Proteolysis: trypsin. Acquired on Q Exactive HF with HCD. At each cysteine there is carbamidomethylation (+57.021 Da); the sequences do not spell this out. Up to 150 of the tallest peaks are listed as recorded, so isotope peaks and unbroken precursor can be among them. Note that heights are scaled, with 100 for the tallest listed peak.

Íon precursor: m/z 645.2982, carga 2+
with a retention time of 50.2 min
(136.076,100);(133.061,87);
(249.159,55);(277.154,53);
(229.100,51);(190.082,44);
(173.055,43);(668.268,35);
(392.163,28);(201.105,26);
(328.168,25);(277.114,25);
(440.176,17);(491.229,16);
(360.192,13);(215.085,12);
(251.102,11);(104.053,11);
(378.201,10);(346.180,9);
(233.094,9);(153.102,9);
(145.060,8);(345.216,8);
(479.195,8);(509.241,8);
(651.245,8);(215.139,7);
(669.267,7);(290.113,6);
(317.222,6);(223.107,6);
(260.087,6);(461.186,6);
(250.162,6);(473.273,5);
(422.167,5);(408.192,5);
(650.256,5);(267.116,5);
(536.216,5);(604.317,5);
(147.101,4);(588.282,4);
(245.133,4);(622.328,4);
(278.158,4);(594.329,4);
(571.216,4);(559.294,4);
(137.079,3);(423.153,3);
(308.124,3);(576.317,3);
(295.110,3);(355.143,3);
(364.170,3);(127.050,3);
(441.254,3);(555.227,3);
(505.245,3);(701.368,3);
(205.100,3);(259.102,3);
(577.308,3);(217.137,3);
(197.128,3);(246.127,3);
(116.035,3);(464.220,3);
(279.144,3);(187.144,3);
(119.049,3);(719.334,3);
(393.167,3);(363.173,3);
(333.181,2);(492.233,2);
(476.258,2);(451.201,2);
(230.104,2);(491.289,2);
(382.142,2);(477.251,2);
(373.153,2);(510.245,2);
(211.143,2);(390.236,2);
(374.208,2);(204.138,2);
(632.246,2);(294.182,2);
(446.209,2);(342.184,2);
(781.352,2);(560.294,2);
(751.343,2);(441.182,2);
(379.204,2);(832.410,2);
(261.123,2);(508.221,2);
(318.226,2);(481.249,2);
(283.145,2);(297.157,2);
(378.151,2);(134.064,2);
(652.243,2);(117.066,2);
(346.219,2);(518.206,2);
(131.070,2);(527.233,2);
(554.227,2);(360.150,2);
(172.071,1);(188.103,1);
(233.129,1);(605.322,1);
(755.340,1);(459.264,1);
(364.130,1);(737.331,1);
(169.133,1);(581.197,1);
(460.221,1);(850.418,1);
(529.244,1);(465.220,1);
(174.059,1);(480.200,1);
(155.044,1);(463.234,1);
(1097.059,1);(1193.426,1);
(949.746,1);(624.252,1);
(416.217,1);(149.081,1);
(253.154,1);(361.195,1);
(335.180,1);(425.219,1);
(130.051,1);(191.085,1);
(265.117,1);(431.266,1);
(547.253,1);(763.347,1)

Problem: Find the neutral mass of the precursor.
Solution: By the relation M = (m/z − 1.00728) × 2, M is 1288.582 Da.

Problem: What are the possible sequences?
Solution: YLMTLPMYSGN
Conf.: confident

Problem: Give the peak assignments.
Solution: 104.053 = imm M, 116.035 = y1-NH3, 117.066 = SG-CO internal, 127.050 = SG-H2O internal, 133.061 = y1, 134.064 = y1 M+1, 136.076 = imm Y, 137.079 = imm Y M+1, 145.060 = SG internal, 172.071 = y2-H2O, 173.055 = y2-NH3, 174.059 = y2-NH3 M+1, 187.144 = TL-CO internal, 190.082 = y2, 191.085 = y2 M+1, 197.128 = TL-H2O internal, 201.105 = PM-CO internal, 205.100 = MT-CO internal, 211.143 = LP internal, 215.085 = MT-H2O internal, 215.139 = TL internal, 217.137 = LM-CO internal, 223.107 = YS-CO internal, 229.100 = PM internal, 230.104 = PM internal M+1, 233.094 = MT internal, 245.133 = LM internal, 249.159 = a2, 250.162 = a2 M+1, 251.102 = YS internal, 259.102 = y3-H2O, 260.087 = y3-NH3, 267.116 = MY-CO internal, 277.114 = y3, 277.154 = b2, 278.158 = b2 M+1, 290.113 = YSG-H2O internal, 295.110 = MY internal, 308.124 = YSG internal, 328.168 = LMT-H2O internal, 342.184 = LPM internal, 346.180 = LMT internal, 364.130 = MYS-H2O internal, 382.142 = MYS internal, 392.163 = PMY internal, 393.167 = PMY internal M+1, 408.192 = b3, 422.167 = y4-H2O, 423.153 = y4-NH3, 440.176 = y4, 441.182 = y4 M+1, 459.264 = LMTL internal, 479.195 = PMYS internal, 480.200 = PMYS internal M+1, 481.249 = a4, 491.229 = b4-H2O, 492.233 = b4-H2O M+1, 505.245 = LPMY internal, 509.241 = b4, 510.245 = b4 M+1, 536.216 = PMYSG internal, 571.216 = y5, 594.329 = a5, 604.317 = b5-H2O, 605.322 = b5-H2O M+1, 622.328 = b5, 650.256 = y6-H2O, 651.245 = y6-NH3, 652.243 = y6-NH3 M+1, 668.268 = y6, 669.267 = y6 M+1, 701.368 = b6-H2O, 763.347 = y7-H2O, 781.352 = y7, 832.410 = b7-H2O, 850.418 = b7

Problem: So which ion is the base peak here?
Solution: What appears at m/z 136.076 is imm Y, namely the immonium ion of tyrosine.

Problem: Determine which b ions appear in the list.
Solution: b2, b3, b4, b5 and b7.